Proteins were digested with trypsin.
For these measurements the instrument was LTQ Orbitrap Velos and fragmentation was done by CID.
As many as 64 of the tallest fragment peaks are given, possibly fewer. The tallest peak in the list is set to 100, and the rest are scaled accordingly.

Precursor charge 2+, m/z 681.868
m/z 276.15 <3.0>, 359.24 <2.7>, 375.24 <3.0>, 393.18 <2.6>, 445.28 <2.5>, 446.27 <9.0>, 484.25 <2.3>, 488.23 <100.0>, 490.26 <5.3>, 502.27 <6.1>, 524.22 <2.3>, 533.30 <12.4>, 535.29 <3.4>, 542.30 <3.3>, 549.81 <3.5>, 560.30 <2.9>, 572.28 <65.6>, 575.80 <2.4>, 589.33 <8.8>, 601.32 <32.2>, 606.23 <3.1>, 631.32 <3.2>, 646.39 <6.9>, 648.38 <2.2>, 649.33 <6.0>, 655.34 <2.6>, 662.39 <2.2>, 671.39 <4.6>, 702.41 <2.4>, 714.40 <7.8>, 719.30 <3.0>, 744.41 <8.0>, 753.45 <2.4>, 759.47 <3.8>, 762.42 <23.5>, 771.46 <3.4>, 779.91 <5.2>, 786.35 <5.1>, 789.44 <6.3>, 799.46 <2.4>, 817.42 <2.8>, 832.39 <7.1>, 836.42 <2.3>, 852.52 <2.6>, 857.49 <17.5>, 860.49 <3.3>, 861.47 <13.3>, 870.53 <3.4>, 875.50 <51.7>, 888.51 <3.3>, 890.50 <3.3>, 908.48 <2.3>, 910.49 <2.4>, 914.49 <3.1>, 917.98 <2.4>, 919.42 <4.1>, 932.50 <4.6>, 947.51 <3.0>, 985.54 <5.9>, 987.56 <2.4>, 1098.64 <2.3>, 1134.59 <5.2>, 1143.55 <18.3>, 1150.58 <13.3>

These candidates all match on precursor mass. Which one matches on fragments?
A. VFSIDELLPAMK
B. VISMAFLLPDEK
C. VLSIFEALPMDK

Result: B, VISMAFLLPDEK. b and y ions with a match: 0 for A, 12 for B and 3 for C.

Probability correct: 99%
Identified fragments:
y2+	276.15
internal AFLL	445.28
b5-H2O+	484.25
y4+	488.23
b5+	502.27
y10++	575.80
y5+	601.32
b6-H2O+	631.32
b6+	649.33
y6+	714.40
b7-H2O+	744.41
b7+	762.42
b8-H2O+	857.49
y7+	861.47
b8+	875.50
y8-H2O+	914.49
y8+	932.50
y10+	1150.58